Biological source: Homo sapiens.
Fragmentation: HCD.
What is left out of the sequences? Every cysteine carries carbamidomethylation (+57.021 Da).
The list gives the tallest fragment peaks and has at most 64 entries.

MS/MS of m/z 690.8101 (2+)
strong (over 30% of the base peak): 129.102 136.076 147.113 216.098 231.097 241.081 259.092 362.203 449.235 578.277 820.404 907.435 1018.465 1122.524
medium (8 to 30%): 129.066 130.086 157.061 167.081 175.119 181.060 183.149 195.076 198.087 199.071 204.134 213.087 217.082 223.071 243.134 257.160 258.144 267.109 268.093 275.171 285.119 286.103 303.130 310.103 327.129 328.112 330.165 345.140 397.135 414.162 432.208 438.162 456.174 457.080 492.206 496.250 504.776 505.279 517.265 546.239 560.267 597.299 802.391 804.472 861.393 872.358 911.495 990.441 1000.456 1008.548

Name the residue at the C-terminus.
Lysine (K)

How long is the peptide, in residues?
12 residues in total.

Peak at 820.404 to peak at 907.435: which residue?
The observed gap, 87.031, agrees with the residue mass of serine (S), 87.032.

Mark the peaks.
907.44 -> y8+ | 449.24 -> y4+ | 231.10 -> a2+ | 129.10 -> y1-H2O+ | 578.28 -> y5+ | 216.10 -> internal-SQ | 241.08 -> b2-H2O+ | 362.20 -> y3+ | 259.09 -> b2+ | 1122.52 -> y10+ | 147.11 -> y1+ | 820.40 -> y7+ | 1018.47 -> y9-NH3+ | 328.11 -> b3-H2O+ | 258.14 -> y2-NH3+ | 327.13 -> internal-ESQ-H2O | 130.09 -> y1-NH3+ | 345.14 -> internal-ESQ | 217.08 -> internal-ES | 199.07 -> internal-ES-H2O | 198.09 -> internal-SQ-H2O | 257.16 -> y2-H2O+ | 275.17 -> y2+ | 303.13 -> internal-SQS | 456.17 -> b4-H2O+ | 285.12 -> internal-SQS-H2O | 802.39 -> y7-H2O+ | 560.27 -> y5-H2O+ | 330.17 -> internal-SEL | 243.13 -> internal-EL | 432.21 -> y4-NH3+

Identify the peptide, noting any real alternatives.
EESQSELESSQK [firm, 99%]

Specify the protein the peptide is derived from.
Myosin-6 (MYH6, P13533), residues 1463 to 1474 (other genes whose proteins hold it: 1).

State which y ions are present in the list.
y1, y2, y3, y4, y5, y7, y8 and y10.

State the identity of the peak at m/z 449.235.
m/z 449.235 is identified as y4+, representing the last 4 residues (SSQK), charge 1+.

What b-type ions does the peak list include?
b2.